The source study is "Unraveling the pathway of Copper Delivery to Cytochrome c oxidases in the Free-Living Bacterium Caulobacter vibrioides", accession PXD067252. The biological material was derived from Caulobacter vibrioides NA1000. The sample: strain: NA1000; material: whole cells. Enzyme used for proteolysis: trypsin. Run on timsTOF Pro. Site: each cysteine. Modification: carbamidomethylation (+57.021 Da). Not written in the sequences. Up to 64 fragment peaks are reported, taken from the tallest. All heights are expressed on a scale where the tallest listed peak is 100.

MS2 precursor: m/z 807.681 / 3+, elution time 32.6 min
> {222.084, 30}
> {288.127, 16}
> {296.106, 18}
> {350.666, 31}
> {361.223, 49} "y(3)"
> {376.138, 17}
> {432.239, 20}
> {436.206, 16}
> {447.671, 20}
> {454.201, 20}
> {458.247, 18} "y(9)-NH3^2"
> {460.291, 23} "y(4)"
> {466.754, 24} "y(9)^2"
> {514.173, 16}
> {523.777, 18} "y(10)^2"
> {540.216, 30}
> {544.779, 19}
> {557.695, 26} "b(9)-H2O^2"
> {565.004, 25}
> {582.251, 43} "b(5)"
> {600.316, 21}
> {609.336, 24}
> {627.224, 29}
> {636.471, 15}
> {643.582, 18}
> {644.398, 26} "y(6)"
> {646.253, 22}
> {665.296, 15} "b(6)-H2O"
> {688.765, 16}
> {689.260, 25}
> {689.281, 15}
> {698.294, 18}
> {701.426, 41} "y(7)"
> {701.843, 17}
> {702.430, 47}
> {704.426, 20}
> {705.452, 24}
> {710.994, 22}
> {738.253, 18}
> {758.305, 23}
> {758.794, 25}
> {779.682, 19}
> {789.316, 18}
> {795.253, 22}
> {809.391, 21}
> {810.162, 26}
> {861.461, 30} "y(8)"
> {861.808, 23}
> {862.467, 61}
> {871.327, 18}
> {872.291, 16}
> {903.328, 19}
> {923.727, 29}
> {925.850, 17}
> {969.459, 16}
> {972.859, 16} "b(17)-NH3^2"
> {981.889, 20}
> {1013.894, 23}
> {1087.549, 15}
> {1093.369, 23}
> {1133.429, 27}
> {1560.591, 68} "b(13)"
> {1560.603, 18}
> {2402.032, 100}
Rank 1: HESVETCCEWGNACGAIVVSR
Match confidence: fairly confident
Molecular formula: C98H153N31O35S3; Explained intensity: 25%; Taxon: Caulobacter vibrioides; Observed mass: 2420.021 Da